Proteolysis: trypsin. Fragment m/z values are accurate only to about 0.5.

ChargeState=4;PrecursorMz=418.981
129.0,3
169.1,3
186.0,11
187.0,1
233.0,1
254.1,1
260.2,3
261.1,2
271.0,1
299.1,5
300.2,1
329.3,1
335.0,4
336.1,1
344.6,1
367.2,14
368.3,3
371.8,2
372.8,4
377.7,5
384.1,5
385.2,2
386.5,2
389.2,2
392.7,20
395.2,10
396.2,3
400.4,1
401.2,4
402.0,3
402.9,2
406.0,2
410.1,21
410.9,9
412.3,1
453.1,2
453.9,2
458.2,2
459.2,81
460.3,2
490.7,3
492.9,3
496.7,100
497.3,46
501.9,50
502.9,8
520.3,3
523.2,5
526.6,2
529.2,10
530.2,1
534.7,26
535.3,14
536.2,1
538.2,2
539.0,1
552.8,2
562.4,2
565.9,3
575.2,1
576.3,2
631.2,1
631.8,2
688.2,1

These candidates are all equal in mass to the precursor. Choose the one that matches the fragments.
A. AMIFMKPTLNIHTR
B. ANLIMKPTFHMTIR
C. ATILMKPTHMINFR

B, i.e. ANLIMKPTFHMTIR. Matches (b and y ions) = 8 for A, 20 for B and 5 for C.

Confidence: very high
Assigned peaks:
520.3: y(4)
501.9: y(8)^2
565.9: y(9)^2
459.2: y(11)^3
496.7: y(12)^3
534.7: y(13)^3
186.0: b(2)
299.1: b(3)
169.1: b(2)-NH3
395.2: b(4)-NH3
396.2: b(4)-NH3+i